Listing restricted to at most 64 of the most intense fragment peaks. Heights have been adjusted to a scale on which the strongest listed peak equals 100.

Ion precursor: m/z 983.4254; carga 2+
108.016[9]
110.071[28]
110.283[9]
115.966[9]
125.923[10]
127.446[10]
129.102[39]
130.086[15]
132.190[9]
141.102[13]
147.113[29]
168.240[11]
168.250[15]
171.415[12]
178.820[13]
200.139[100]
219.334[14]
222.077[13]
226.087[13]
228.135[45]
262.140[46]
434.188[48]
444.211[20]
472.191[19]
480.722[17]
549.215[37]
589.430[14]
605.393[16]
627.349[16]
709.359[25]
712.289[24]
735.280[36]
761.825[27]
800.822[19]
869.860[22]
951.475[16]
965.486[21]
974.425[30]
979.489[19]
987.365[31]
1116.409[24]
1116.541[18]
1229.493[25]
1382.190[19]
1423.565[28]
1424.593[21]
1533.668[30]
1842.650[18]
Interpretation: NITDVGHLEHDADDGDDK 0.99
Modifications: none; Molecular formula: C79H120N24O35; Precursor mass error: +0.7 ppm; Share of listed intensity explained: 63%; Backbone bonds with an ion: 12 of 17; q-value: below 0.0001; Taxon: Prevotella intermedia; Neutral mass: 1964.836 Da; Order not shown by the fragments: N1-I2, T3-D4, G6-H7, A12-D13, G15-D16
Peak assignments: 110.071 -> immonium H, 129.102 -> y1-18, 130.086 -> y1-17, 147.113 -> y1, 200.139 -> a2, 228.135 -> b2, 262.140 -> y2, 434.188 -> y4, 444.211 -> b4, 549.215 -> y5, 712.289 -> y13^2+, 735.280 -> y7, 761.825 -> y14^2+, 869.860 -> y16^2+, 974.425 -> precursor-18^2+, 979.489 -> b9, 987.365 -> y9, 1116.409 -> y10, 1116.541 -> b10, 1229.493 -> y11, 1423.565 -> y13

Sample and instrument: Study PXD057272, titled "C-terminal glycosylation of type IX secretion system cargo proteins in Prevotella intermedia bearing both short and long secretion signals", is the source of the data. organism=Prevotella intermedia ATCC 25611 = DSM 20706. Conditions of this sample: strain: ATCC 25611; medium: brain-heart infusion and tryptic soy broth with hemin, vitamin K and cysteine; time: 24 h growth. Proteins were proteolysed with trypsin. Instrument of acquisition: Orbitrap Fusion Lumos.